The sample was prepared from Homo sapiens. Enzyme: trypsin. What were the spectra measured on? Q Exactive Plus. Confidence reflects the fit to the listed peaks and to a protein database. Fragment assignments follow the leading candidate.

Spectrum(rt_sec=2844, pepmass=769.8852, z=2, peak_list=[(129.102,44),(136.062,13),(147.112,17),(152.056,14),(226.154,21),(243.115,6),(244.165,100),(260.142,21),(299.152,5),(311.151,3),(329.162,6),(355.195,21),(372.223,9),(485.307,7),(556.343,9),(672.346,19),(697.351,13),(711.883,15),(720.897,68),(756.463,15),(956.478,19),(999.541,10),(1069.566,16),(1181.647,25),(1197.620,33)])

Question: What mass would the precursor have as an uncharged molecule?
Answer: That works out to 1537.756 Da: (m/z − 1.00728) × 2.

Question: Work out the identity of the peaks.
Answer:
| m/z | ion |
|---|---|
| 147.112 | y1 +K |
| 244.165 | y2 +P |
| 372.223 | y3 +Q |
| 485.307 | y4 +L |
| 556.343 | y5 +A |
| 756.463 | y7 +SL |
| 999.541 | y9 +QD |
| 260.142 | b2 +KM |
| 129.102 | y1-18 |
| 226.154 | y2-18 |
| 355.195 | y3-17 |
| 1181.647 | y11-98 |
| 243.115 | b2-17 |
| 329.162 | b3-98 |
| 956.478 | b9-98 |
| 1069.566 | b10-98 |
| 1197.620 | b11-98 |
| 720.897 | precursor-98(2+) |

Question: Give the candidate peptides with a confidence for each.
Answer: KMS[Phospho]IQDSLALQPK, probability 0.99

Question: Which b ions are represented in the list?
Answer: b2.